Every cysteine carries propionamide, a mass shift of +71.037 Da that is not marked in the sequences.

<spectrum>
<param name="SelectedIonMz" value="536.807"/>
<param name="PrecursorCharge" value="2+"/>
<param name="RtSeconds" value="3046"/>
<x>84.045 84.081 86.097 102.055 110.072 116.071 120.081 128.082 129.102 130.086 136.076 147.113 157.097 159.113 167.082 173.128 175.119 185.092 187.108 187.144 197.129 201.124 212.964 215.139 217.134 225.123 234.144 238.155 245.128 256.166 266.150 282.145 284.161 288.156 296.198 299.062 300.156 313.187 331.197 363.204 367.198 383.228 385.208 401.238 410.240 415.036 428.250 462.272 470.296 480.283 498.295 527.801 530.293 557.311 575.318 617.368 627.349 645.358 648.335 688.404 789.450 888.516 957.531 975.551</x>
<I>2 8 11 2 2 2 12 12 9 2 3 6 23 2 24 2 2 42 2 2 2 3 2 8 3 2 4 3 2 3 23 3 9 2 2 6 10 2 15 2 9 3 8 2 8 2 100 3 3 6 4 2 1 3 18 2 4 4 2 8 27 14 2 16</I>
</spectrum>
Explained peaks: y1 at 147.11, y2 at 234.14, y3 at 331.20, y4 at 428.25, y5 at 575.32, y6 at 688.40, y7 at 789.45, y8 at 888.52, y9 at 975.55, b2 at 185.09, b3 at 284.16, b4 at 385.21, b5 at 498.30, b6 at 645.36, y1-H2O at 129.10, y1-NH3 at 130.09, y3-H2O at 313.19, y4-H2O at 410.24, y5-H2O at 557.31, y9-H2O at 957.53, b2-H2O at 167.08, b3-H2O at 266.15, b4-H2O at 367.20, b5-H2O at 480.28, b6-H2O at 627.35, a2 at 157.10, a3 at 256.17, a5 at 470.30, a6 at 617.37, precursor-H2O²⁺ at 527.80, int SV-CO at 159.11, int VT-CO at 173.13, int SV at 187.11, int TL-CO at 187.14, int TL-H2O at 197.13, int VT at 201.12, int TL at 215.14, int FP-CO at 217.13, int FP at 245.13, int PPS at 282.15, int SVT at 288.16, int SVTL at 401.24, immonium K-NH3 at 84.08, immonium L/I at 86.10, immonium F at 120.08
Possible sequences:
1. PSVTLFPPSK 0.99
PTMs: none | Elemental formula: C51H81N11O14 | Calculated mass: 1071.5964 Da | Matched intensity: 88% | Backbone bonds with an ion: 9 of 9 | Precursor neutral mass: 1071.599 Da | Specificity: one end was not made by the enzyme

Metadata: The sample was taken from Bos taurus. The sample: strain: German Holstein; material: kidney cortex and medulla; medium: total mixed ration, 15% crude protein. Proteolysis was carried out with trypsin. Instrument | Q Exactive HF.